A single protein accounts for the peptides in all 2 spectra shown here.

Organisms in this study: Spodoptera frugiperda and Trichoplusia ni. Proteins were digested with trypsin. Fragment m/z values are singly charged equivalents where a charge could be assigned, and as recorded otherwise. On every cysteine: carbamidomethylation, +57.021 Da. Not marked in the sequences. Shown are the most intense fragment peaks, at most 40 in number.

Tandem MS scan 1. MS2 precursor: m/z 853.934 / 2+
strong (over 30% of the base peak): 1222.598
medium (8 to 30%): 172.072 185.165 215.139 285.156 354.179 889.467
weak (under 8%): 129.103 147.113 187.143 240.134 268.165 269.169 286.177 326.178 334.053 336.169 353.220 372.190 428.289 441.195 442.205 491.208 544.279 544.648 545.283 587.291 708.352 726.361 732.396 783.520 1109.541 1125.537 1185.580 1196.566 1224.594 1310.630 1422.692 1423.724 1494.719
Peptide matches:
- NGISLPTYETQQVEK (confidence 99%)
Annotation: 129.103: y1-H2O; 147.113: y1; 172.072: b2; 285.156: b3; 354.179: b4-H2O; 372.190: b4; 732.396: y6; 1125.537: y9; 1222.598: y10; 1422.692: y12

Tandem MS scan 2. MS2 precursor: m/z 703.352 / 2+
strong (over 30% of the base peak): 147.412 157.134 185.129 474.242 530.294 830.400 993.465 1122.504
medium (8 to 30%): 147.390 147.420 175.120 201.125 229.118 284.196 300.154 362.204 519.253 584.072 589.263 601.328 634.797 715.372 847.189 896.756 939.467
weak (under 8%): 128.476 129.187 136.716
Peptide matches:
- LAVEYDNAPANTK (confidence 99%)
Annotation: 157.134: a2; 185.129: b2; 201.125: internal VE-CO; 229.118: internal VE; 284.196: b3; 300.154: internal AVE; 362.204: y3; 530.294: y5; 601.328: y6; 715.372: y7; 830.400: y8; 993.465: y9; 1122.504: y10

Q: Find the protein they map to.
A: tRNA-dihydrouridine(20) synthase [NAD(P)+]-like (LOC113501091, A0A7E5WCL7, Trichoplusia ni).

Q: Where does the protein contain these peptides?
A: LAVEYDNAPANTK (264-276), NGISLPTYETQQVEK (382-396).

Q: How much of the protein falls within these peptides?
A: The peptides cover 28 of the 449 residues, i.e. 6%.